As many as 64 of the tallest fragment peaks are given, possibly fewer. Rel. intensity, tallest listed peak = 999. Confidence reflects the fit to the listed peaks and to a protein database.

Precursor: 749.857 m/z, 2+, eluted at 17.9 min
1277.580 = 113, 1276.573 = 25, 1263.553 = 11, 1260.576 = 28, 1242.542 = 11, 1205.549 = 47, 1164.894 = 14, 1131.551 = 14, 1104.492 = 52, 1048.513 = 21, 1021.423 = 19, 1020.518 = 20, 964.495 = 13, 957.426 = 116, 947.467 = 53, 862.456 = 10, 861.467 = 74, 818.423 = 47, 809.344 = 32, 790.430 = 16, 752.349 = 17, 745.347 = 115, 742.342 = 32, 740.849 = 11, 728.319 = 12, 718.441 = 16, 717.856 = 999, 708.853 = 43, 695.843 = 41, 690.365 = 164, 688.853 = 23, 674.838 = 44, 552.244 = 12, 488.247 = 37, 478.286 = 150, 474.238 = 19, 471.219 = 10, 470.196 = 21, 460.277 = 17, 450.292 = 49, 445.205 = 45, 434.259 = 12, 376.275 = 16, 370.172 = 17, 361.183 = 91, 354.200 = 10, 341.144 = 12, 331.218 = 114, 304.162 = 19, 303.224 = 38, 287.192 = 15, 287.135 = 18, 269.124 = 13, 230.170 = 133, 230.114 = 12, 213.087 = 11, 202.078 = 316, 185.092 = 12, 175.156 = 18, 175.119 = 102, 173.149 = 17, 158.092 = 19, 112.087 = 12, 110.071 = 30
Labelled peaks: y1 175.119; y2 304.162; y4 552.244; y5^2+ 341.144; y6 809.344; y8 1021.423; b1 331.218; b2 478.286; b4 690.365; b5 818.423; b6 947.467; b7 1048.513; y1-17 158.092; y2-17 287.135; y4-64 488.247; y6-64 745.347; y8-64 957.426; y9-64 1104.492; b2-18 460.277; b8-64 1131.551; a1 303.224; a2 450.292; a5 790.430; a7 1020.518; precursor-64^2+ 717.856; precursor-18^2+ 740.849; Imm-R-17 112.087; intact tag 230.170
Possible peptides:
1. (tmt)-TFPDQETM(ox)ER (0.99)
Mods: a TMT 6/10/11-plex tag on the N-terminus and oxidation on M8
Bond coverage: 8 of 9
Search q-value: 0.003

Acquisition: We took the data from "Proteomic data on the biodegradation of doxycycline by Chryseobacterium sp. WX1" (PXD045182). Sample: Chryseobacterium sp. P567. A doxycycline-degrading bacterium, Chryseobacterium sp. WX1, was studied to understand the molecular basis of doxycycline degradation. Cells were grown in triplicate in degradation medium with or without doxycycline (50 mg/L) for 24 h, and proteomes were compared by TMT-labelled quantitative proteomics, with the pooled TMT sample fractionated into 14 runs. Cells lysed in 8 M urea/1% SDS with sonication, BCA quantified, reduced, alkylated, digested; peptides TMT-labelled, pooled, fractionated by high-pH C18 UPLC; fractions analysed on Orbitrap Exploris 480. Conditions of this sample: strain: WX1; material: cells; time: 24 h; medium: doxycycline degradation medium. Digestion: trypsin. Fragmentation was carried out by HCD, with Orbitrap Exploris 480 as the instrument.